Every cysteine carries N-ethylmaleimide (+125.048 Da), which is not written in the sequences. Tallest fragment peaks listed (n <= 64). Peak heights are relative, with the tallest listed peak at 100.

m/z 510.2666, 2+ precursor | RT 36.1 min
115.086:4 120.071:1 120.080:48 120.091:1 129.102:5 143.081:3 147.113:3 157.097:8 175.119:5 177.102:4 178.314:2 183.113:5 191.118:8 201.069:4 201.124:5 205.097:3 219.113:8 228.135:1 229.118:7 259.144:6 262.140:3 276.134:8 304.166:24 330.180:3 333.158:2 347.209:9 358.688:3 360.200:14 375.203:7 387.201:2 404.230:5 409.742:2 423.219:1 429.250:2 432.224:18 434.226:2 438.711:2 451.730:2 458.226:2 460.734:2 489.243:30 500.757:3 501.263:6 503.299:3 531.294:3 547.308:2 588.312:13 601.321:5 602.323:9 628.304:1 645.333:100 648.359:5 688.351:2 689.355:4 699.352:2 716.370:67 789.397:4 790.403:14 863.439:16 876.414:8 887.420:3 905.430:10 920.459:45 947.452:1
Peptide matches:
1. VGFAGVEGQR - 99%
Mods: none
Formula: C44H70N14O14
Monoisotopic mass: 1018.5196 Da
Precursor error: -0.9 ppm
Backbone bonds with an ion: 8 of 9
Neutral mass: 1018.519 Da
Annotated peaks: 120.080 = immonium F | 129.102 = a2 | 157.097 = b2 | 175.119 = y1 | 177.102 = GF-28 internal | 191.118 = FA-28 internal | 201.124 = VE-28 internal | 205.097 = GF internal | 219.113 = FA internal | 228.135 = AGV internal | 229.118 = VE internal | 276.134 = GFA internal | 304.166 = b3 | 333.158 = GFAG internal | 347.209 = a4 | 358.688 = y7^2 | 360.200 = y3 | 375.203 = b4 | 404.230 = a5 | 423.219 = y8-18^2 | 432.224 = b5 | 451.730 = y9-18^2 | 460.734 = y9^2 | 489.243 = y4 | 501.263 = prec-18^2 | 503.299 = a6 | 531.294 = b6 | 588.312 = y5 | 628.304 = y6-17 | 645.333 = y6 | 699.352 = b8-18 | 716.370 = y7 | 863.439 = y8 | 920.459 = y9

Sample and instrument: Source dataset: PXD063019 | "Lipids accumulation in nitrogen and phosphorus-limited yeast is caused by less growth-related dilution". The study covers Yarrowia lipolytica and Rhodotorula toruloides. Cleavage enzyme: trypsin. For these spectra the fragmentation method was HCD.